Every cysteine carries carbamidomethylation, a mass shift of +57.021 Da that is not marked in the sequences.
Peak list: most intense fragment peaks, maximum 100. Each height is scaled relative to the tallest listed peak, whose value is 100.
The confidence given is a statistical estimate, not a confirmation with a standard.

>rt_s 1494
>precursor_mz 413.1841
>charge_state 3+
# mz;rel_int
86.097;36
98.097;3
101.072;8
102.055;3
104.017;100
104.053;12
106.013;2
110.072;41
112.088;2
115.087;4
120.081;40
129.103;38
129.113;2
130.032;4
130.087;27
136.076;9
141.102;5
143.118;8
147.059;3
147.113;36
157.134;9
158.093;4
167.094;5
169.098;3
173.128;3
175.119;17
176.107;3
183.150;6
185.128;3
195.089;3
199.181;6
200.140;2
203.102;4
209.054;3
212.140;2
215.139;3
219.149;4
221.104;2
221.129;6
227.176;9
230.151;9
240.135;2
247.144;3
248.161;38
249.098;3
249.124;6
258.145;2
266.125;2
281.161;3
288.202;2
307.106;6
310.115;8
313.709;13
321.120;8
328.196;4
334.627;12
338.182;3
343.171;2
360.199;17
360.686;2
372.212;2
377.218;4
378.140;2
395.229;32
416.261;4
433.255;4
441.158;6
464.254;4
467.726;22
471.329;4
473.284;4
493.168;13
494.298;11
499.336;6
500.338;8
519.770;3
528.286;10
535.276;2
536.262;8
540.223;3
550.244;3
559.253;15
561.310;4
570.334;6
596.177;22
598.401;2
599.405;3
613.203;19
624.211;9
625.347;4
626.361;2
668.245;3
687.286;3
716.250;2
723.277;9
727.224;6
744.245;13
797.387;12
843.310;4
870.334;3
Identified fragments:
* 147.113 = y_1
* 248.161 = y_2
* 395.229 = y_3
* 494.298 = y_4
* 797.387 = y_7
* 467.726 = y_8²⁺
* 441.158 = b_3
* 613.203 = b_5
* 307.106 = b_5²⁺
* 744.245 = b_6
* 843.310 = b_7
* 129.103 = y_1-H2O
* 130.087 = y_1-NH3
* 230.151 = y_2-H2O
* 377.218 = y_3-H2O
* 716.250 = a_6
* 310.115 = int(HGD)
* 104.053 = immonium M
* 110.072 = immonium H
* 120.081 = immonium F
Shortlist:
1. CE[+14.0157]HGDMVFTK - 0.90
Modified residues: methylation on E2 | Calculated mass: 1236.5267 Da | Matched intensity: 41% | Backbone bonds with an ion: 7 of 9 | Neutral mass: 1236.530 Da

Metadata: The sample was sourced from Burkholderia sp. H5.7(2011). The sample: strain: SRS-46; genome: SAMN08567954; material: cells; treatment: uranyl nitrate; dose: 1000 µM uranium; time: 1 day; medium: 4 M medium with 0.04% yeast extract. Enzymatic digestion was performed using trypsin. MS used: Q Exactive.